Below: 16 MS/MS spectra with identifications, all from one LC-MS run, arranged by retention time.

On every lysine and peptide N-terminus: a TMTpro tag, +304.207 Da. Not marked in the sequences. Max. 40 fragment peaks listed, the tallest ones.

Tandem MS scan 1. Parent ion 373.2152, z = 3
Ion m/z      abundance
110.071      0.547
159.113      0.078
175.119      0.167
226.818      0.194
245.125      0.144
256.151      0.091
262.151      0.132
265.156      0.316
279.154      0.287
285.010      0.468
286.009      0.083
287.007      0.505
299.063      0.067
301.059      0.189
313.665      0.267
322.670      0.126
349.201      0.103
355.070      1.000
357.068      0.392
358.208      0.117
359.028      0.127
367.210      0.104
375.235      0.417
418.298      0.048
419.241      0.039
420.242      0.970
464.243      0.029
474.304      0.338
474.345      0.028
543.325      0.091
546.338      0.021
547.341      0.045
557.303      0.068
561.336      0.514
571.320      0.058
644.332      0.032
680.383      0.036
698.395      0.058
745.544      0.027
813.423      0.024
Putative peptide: DHSVLSR
Chance of being right: 99%
Close rivals: n/a
Error: +2.3 ppm | Backbone bonds with an ion: 6 of 6 | Source protein: Uncharacterized protein (Bd2680, Q6MJT8) | Position in protein: 621-627 | Protein's organism: Bdellovibrio bacteriovorus | Measured neutral mass: 1116.624 Da
Identified fragments: 110.07: immonium H; 175.12: y1; 245.13: y2-17; 262.15: y2; 279.15: b2(2+); 313.67: b3-18(2+); 322.67: b3(2+); 358.21: y3-17; 367.21: p-18(3+); 375.24: y3; 420.24: b1; 474.30: y4; 543.33: y5-18; 557.30: b2; 561.34: y5; 644.33: b3; 680.38: y6-18; 698.40: y6

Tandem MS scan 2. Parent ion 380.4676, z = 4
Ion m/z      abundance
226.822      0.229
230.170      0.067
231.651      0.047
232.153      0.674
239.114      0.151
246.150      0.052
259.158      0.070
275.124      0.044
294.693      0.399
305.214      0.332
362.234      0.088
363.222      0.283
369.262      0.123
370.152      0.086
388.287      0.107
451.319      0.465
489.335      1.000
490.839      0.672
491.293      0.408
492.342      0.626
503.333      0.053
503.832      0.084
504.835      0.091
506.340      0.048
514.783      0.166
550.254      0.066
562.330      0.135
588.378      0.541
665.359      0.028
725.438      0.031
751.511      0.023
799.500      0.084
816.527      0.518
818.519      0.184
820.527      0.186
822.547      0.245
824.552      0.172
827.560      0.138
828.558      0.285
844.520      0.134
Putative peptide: WAMTHHK
Chance of being right: 99%
Close rivals: n/a
Error: -0.6 ppm | Backbone bonds with an ion: 5 of 6 | Source protein: Uncharacterized protein (Bd1937, Q6MLR9) | Position in protein: 107-113 | Protein's organism: Bdellovibrio bacteriovorus | Measured neutral mass: 1517.841 Da
Identified fragments: 294.69: y2(2+); 305.21: intact tag; 363.22: y3(2+); 370.15: int(MTH); 451.32: y1; 491.29: b1; 514.78: y6(2+); 562.33: b2; 588.38: y2; 725.44: y3

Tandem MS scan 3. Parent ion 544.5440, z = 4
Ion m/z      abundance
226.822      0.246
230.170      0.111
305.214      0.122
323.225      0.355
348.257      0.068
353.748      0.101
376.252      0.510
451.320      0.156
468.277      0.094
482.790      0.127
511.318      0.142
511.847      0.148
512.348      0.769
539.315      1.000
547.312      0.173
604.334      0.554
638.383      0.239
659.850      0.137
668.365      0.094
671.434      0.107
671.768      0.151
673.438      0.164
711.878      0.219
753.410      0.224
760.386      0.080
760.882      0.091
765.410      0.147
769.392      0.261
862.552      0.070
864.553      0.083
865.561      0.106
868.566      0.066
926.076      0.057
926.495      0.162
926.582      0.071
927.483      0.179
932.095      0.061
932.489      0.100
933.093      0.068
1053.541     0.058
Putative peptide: AYVDSQNEEEVRK
Chance of being right: 99%
Close rivals: n/a
Error: +0.2 ppm | Backbone bonds with an ion: 10 of 12 | Source protein: Glutamine--tRNA ligase (glnS, Q6MN89) | Position in protein: 129-141 | Protein's organism: Bdellovibrio bacteriovorus | Measured neutral mass: 2174.147 Da
Identified fragments: 305.21: intact tag; 348.26: a1; 353.75: y3(2+); 376.25: b1; 451.32: y1; 482.79: y5(2+); 511.32: a2; 539.32: b2; 547.31: y6(2+); 604.33: y7(2+); 638.38: b3; 659.85: y8-17(2+); 668.37: y8(2+); 711.88: y9(2+); 753.41: b4; 760.39: y10-18(2+); 760.88: y10-17(2+); 769.39: y10(2+)

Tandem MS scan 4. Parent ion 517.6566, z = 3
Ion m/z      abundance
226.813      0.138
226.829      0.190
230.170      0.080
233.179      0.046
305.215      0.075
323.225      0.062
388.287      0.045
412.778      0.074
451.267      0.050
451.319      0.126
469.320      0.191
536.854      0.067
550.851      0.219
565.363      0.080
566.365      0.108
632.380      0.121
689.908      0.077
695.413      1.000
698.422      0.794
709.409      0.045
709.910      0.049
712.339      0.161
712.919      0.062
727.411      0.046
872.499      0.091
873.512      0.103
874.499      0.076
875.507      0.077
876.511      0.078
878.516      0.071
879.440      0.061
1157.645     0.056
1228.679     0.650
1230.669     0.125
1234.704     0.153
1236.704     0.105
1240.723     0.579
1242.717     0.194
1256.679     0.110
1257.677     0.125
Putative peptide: SKLYYLR
Chance of being right: 90%
Close rivals: n/a
Error: +0.1 ppm | Backbone bonds with an ion: 4 of 6 | Source protein: Large ribosomal subunit protein bL19 (rplS, Q6ML99) | Position in protein: 98-104 | Protein's organism: Bdellovibrio bacteriovorus | Measured neutral mass: 1549.948 Da
Identified fragments: 305.22: intact tag; 412.78: b2(2+); 451.27: y3; 469.32: b3(2+); 550.85: b4(2+); 632.38: b5(2+); 727.41: y5

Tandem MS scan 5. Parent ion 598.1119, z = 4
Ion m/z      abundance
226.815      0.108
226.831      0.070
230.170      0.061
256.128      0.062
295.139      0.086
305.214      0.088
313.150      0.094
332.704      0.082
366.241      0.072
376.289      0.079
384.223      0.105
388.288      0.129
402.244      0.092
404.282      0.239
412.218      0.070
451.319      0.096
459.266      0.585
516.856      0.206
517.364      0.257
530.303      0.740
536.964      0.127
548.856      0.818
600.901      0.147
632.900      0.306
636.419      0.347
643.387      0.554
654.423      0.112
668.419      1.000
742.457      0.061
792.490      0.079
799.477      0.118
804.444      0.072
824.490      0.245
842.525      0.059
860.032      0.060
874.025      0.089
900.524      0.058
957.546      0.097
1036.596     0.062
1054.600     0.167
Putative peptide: VIM(ox)KPAAPGTGVIAGGAVR
Chance of being right: 99%
Close rivals: n/a
Error: +0.5 ppm | Backbone bonds with an ion: 13 of 18 | Source protein: Small ribosomal subunit protein uS5 (rpsE, Q6MJ29) | Position in protein: 95-113 | Protein's organism: Bdellovibrio bacteriovorus | Measured neutral mass: 2388.418 Da
Identified fragments: 256.13: int(PGT); 305.21: intact tag; 313.15: int(PGTG); 376.29: a1; 402.24: y4; 404.28: b1; 412.22: int(PGTGV); 459.27: y5; 517.36: b2; 530.30: y6; 548.86: b4(2+); 632.90: b6(2+); 643.39: y7; 668.42: b7(2+); 742.46: y8; 799.48: y9; 824.49: b11(2+); 874.03: b12(2+); 900.52: y10; 957.55: y11; 1036.60: y12-18; 1054.60: y12

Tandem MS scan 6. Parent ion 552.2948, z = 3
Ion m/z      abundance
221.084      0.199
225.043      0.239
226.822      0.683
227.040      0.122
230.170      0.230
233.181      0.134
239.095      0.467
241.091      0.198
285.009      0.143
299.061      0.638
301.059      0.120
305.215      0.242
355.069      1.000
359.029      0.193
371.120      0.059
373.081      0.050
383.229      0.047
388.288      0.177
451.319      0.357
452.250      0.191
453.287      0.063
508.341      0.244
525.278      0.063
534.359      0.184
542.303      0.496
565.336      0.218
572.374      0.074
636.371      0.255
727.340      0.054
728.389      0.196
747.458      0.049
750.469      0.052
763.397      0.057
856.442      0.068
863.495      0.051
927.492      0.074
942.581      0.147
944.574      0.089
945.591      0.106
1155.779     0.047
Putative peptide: M(ox)LAYQWPGNVR
Chance of being right: 99%
Close rivals: n/a
Error: +0.2 ppm | Backbone bonds with an ion: 6 of 10 | Source protein: Nitrogen assimilation regulatory protein NtrX (ntrX, Q6MIW1) | Position in protein: 352-362 | Protein's organism: Bdellovibrio bacteriovorus | Measured neutral mass: 1653.863 Da
Identified fragments: 305.22: intact tag; 452.25: b1; 525.28: y5-17; 542.30: y5; 565.34: b2; 572.37: b3-64; 636.37: b3; 728.39: y6; 856.44: y7; 863.50: b5-64; 927.49: b5

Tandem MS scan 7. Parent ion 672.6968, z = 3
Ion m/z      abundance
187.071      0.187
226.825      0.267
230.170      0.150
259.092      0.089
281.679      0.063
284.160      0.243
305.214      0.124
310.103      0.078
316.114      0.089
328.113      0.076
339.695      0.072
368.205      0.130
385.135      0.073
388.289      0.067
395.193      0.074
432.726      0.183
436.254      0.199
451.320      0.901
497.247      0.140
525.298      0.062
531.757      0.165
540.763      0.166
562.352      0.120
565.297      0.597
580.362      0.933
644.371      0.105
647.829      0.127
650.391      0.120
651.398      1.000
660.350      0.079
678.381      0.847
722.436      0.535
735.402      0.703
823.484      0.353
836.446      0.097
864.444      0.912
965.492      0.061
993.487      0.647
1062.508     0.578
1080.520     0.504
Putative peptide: MELGEESLTAAEK
Chance of being right: 99%
Close rivals: n/a
Error: -2.8 ppm | Backbone bonds with an ion: 12 of 12 | Source protein: Efflux transporter (nolG, Q6MIU0) | Position in protein: 417-429 | Protein's organism: Bdellovibrio bacteriovorus | Measured neutral mass: 2015.069 Da
Identified fragments: 187.07: int(GE); 259.09: int(EE); 281.68: y2-18(2+); 305.21: intact tag; 316.11: int(GEE); 436.25: b1; 451.32: y1; 562.35: y2-18; 565.30: b2; 580.36: y2; 650.39: a3; 651.40: y3; 678.38: b3; 722.44: y4; 735.40: b4; 823.48: y5; 836.45: a5; 864.44: b5; 965.49: a6; 993.49: b6; 1062.51: b7-18; 1080.52: b7

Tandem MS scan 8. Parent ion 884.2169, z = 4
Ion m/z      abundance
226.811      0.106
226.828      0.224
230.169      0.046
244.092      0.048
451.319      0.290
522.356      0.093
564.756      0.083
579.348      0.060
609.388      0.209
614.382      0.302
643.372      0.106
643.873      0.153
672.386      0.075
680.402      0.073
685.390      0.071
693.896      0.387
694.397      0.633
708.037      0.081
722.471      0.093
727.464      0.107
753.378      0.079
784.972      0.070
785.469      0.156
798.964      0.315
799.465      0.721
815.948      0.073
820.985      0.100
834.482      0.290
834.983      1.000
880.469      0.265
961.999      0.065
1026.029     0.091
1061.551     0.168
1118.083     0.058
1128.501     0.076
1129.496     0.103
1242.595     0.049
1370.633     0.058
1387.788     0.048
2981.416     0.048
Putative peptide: EGLKSETNYEYQAIAEEDGAIYK
Chance of being right: 90%
Close rivals: n/a
Error: -0.3 ppm | Backbone bonds with an ion: 9 of 22 | Source protein: Uncharacterized protein (Bd0147, Q6MRE0) | Position in protein: 163-185 | Protein's organism: Bdellovibrio bacteriovorus | Measured neutral mass: 3532.838 Da
Identified fragments: 244.09: int(DGA); 451.32: y1; 614.38: y2; 727.46: y3; 815.95: b9(2+); 880.47: b10(2+); 962.00: b11(2+); 1026.03: b12(2+); 1061.55: b13(2+); 1118.08: b14(2+)

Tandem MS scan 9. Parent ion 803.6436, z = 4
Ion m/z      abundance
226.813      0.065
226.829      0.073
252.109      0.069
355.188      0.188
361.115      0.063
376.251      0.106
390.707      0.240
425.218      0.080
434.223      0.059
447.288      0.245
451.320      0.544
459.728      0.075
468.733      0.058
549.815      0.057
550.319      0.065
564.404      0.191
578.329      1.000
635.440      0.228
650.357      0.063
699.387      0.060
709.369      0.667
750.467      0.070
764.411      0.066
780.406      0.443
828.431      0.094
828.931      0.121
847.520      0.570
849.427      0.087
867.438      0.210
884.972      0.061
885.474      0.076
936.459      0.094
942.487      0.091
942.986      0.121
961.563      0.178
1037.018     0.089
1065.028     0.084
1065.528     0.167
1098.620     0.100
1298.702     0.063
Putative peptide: AAMMASSEGGMDIEEVAEHNPDAIK
Chance of being right: 99%
Close rivals: n/a
Error: -1.2 ppm | Backbone bonds with an ion: 19 of 24 | Source protein: Succinate--CoA ligase [ADP-forming] subunit beta (sucC, Q6MGW1) | Position in protein: 121-145 | Protein's organism: Bdellovibrio bacteriovorus | Measured neutral mass: 3210.545 Da
Identified fragments: 252.11: int(HN); 361.12: int(GGMD); 376.25: b1; 447.29: b2; 451.32: y1; 549.82: y7(2+); 550.32: y7(2+) iso1; 564.40: y2; 578.33: b3; 635.44: y3; 699.39: y10(2+); 709.37: b4; 750.47: y4; 780.41: b5; 828.43: y12(2+); 828.93: y12(2+) iso1; 847.52: y5; 849.43: b6-18; 867.44: b6; 884.97: y13(2+); 885.47: y13(2+) iso1; 936.46: b7-18; 942.49: y14(2+); 942.99: y14(2+) iso1; 961.56: y6; 1065.03: y17(2+); 1065.53: y17(2+) iso1; 1098.62: y7; 1298.70: y9

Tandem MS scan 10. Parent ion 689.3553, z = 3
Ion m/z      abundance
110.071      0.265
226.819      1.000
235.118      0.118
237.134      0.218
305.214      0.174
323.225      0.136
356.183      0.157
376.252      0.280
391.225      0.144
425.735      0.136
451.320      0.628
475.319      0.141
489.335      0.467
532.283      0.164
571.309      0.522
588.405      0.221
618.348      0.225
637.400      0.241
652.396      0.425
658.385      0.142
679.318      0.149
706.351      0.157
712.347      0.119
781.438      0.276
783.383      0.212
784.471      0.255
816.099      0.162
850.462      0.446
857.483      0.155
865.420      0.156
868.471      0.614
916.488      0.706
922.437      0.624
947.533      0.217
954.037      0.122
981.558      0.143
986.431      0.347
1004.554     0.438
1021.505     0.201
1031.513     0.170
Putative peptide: AIYESLVGSYM(ox)TAGQR
Chance of being right: 99%
Close rivals: n/a
Error: -1.6 ppm | Backbone bonds with an ion: 9 of 15 | Source protein: Succinylglutamic semialdehyde dehydrogenase (astD, Q6MRF6) | Position in protein: 275-290 | Protein's organism: Bdellovibrio bacteriovorus | Measured neutral mass: 2065.044 Da
Identified fragments: 305.21: intact tag; 376.25: b1; 489.34: b2; 532.28: y5; 652.40: b3; 679.32: y6; 781.44: b4; 850.46: b5-18; 865.42: y8-64; 868.47: b5; 922.44: y9-64; 981.56: b6; 986.43: y9; 1021.51: y10-64

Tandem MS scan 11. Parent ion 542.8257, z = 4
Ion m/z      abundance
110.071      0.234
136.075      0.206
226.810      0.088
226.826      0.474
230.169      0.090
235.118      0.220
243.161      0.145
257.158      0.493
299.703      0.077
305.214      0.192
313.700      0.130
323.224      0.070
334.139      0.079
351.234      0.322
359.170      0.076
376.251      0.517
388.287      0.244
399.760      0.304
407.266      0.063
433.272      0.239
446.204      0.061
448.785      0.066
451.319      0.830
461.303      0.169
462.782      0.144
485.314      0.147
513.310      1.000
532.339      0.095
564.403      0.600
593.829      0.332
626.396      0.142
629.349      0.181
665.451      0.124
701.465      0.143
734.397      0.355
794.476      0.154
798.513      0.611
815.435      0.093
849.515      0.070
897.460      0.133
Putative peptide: AHILGQFDAIPHLK
Chance of being right: 99%
Close rivals: n/a
Error: -1.2 ppm | Backbone bonds with an ion: 10 of 13 | Source protein: DUF3703 domain-containing protein (Bd2780, Q6MJJ7) | Position in protein: 55-68 | Protein's organism: Bdellovibrio bacteriovorus | Measured neutral mass: 2167.274 Da
Identified fragments: 110.07: immonium H; 235.12: int(PH); 257.16: b2(2+); 305.21: intact tag; 313.70: b3(2+); 334.14: int(FDA); 351.23: y3(2+); 376.25: b1; 399.76: y4(2+); 451.32: y1; 462.78: b6(2+); 485.31: a2; 513.31: b2; 564.40: y2; 593.83: b8(2+); 626.40: b3; 629.35: b9(2+); 701.47: y3; 798.51: y4

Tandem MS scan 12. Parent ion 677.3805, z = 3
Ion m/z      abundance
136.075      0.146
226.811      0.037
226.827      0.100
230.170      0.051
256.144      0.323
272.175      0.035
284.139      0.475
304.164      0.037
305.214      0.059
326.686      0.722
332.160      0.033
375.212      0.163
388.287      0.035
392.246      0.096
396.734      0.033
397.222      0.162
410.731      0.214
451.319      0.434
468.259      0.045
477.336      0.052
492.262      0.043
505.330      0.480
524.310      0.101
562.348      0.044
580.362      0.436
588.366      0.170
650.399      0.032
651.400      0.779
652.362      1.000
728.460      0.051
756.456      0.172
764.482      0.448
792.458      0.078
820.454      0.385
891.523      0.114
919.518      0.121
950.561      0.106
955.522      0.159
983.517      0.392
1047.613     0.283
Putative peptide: SIM(ox)PAYPWLAEK
Chance of being right: 99%
Close rivals: n/a
Error: -0.3 ppm | Backbone bonds with an ion: 10 of 11 | Source protein: cytochrome-c oxidase (fixN, Q6MK05) | Position in protein: 620-631 | Protein's organism: Bdellovibrio bacteriovorus | Measured neutral mass: 2029.120 Da
Identified fragments: 136.08: immonium Y; 256.14: int(PW-28); 284.14: int(PW); 305.21: intact tag; 332.16: int(PAY); 392.25: b1; 397.22: int(PWL); 451.32: y1; 468.26: int(PWLA); 477.34: a2; 505.33: b2; 524.31: y6(2+); 562.35: y2-18; 580.36: y2; 588.37: b3-64; 651.40: y3; 652.36: b3; 756.46: b5-64; 764.48: y4; 792.46: a5; 820.45: b5; 919.52: b6-64; 950.56: y5; 955.52: a6; 983.52: b6; 1047.61: y6

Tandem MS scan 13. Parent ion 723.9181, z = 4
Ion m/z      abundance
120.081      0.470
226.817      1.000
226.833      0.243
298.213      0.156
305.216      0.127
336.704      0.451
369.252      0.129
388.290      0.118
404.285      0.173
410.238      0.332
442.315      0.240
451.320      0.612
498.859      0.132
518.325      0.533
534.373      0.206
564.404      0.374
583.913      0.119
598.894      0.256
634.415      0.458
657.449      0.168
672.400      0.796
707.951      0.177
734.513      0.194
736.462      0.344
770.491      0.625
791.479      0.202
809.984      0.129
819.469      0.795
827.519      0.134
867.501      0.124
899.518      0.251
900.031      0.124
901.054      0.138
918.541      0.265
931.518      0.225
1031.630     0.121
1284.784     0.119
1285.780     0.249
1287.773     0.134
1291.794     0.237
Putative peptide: VNPGFVLGADM(ox)GFAEAIKK
Chance of being right: 99%
Close rivals: n/a
Error: +1.1 ppm | Backbone bonds with an ion: 16 of 18 | Source protein: Molybdopterin oxidoreductase, iron-sulfur binding subunit (hmoA, Q6MML9) | Position in protein: 442-460 | Protein's organism: Bdellovibrio bacteriovorus | Measured neutral mass: 2891.643 Da
Identified fragments: 120.08: immonium F; 305.22: intact tag; 404.29: b1; 442.32: y2(2+); 451.32: y1; 498.86: y3(2+); 518.33: b2; 534.37: y4(2+); 598.89: y5(2+); 634.42: y6(2+); 672.40: b4; 707.95: y7(2+); 736.46: y8(2+); 791.48: a5; 809.98: y9(2+); 819.47: b5; 867.50: y10(2+); 899.52: y12-64(2+); 918.54: b6; 931.52: y12(2+); 1031.63: b7

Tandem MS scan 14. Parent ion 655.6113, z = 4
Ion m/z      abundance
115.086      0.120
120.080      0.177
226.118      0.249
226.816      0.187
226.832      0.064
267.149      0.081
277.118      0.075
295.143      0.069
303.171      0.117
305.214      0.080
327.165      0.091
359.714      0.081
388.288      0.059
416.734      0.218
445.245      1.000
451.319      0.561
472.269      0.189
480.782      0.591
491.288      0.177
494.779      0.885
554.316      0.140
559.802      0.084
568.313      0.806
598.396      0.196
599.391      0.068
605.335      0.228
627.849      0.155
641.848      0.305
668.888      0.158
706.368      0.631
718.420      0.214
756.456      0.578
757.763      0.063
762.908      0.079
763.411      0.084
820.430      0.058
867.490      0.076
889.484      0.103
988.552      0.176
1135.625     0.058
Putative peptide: YHLNGVFFELNPQTGFK
Chance of being right: 99%
Close rivals: n/a
Error: +0.7 ppm | Backbone bonds with an ion: 12 of 16 | Source protein: Beta sliding clamp (dnaN, Q6MRS0) | Position in protein: 152-168 | Protein's organism: Bdellovibrio bacteriovorus | Measured neutral mass: 2618.416 Da
Identified fragments: 120.08: immonium F; 226.12: int(PQ); 267.15: int(FF-28); 277.12: int(FE); 295.14: int(FF); 303.17: b2(2+); 305.21: intact tag; 327.17: int(PQT); 359.71: b3(2+); 416.73: b4(2+); 445.25: b5(2+); 451.32: y1; 491.29: y6(2+); 494.78: b6(2+); 559.80: b7-17(2+); 568.31: b7(2+); 605.34: b2; 641.85: b8(2+); 706.37: b9(2+); 718.42: b3; 756.46: y4; 762.91: b10(2+); 763.41: b10(2+) iso1; 867.49: y5-17; 889.48: b5; 988.55: b6; 1135.63: b7

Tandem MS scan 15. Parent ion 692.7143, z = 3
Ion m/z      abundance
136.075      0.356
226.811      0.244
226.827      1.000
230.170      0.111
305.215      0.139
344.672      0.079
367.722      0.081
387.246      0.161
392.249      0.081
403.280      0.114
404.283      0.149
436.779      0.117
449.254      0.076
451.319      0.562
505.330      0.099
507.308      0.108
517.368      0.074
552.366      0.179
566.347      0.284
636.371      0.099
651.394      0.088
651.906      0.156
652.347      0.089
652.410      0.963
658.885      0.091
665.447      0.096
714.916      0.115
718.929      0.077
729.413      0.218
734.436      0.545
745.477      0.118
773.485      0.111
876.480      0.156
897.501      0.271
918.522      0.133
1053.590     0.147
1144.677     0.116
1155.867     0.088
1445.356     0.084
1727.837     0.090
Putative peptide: TTLNYVGFFYDK
Chance of being right: 99%
Close rivals: n/a
Error: -0.7 ppm | Backbone bonds with an ion: 8 of 11 | Source protein: Uncharacterized protein (Bd1662, Q6MMG9) | Position in protein: 39-50 | Protein's organism: Bdellovibrio bacteriovorus | Measured neutral mass: 2075.121 Da
Identified fragments: 136.08: immonium Y; 305.22: intact tag; 451.32: y1; 507.31: b2; 566.35: y2; 729.41: y3; 734.44: b4; 876.48: y4; 897.50: b5; 1053.59: b7

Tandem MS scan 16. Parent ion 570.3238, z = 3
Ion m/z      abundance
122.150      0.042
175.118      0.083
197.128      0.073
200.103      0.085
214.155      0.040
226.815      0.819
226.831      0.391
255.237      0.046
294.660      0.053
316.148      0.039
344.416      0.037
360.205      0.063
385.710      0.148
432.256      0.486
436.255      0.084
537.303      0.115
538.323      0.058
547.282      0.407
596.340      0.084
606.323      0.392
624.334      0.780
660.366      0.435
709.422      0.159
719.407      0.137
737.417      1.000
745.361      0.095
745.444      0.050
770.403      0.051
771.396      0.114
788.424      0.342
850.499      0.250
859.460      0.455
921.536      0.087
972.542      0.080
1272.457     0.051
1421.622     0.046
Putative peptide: MTSLLAQIDSLGR
Chance of being right: 99%
Close rivals: n/a
Error: -1.1 ppm | Backbone bonds with an ion: 10 of 12 | Source protein: ABC transporter permease protein (Bd1768, Q6MM74) | Position in protein: 1-13 | Protein's organism: Bdellovibrio bacteriovorus | Measured neutral mass: 1707.950 Da
Identified fragments: 175.12: y1; 200.10: int(AQ); 316.15: int(IDS); 385.71: y7-18(2+); 432.26: y4; 436.26: b1; 537.30: b2; 547.28: y5; 596.34: a3; 606.32: b3-18; 624.33: b3; 660.37: y6; 709.42: a4; 719.41: b4-18; 737.42: b4; 771.40: y7-17; 788.42: y7; 850.50: b5; 859.46: y8; 921.54: b6; 972.54: y9

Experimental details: Organism: Bdellovibrio bacteriovorus HD100. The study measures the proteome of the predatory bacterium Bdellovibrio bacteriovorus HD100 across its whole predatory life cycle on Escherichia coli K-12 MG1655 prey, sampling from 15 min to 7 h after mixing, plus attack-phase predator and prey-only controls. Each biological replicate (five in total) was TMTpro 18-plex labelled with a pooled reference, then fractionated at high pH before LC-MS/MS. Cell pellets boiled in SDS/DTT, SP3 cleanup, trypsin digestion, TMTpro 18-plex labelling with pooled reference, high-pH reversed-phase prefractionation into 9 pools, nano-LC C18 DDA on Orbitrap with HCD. Sample conditions: strain: HD100 and K-12 MG1655; material: cell pellet; genotype: wild type; medium: Ca/HEPES buffer. Digestion was done with trypsin. Measurements were performed with Orbitrap Fusion Lumos as the instrument.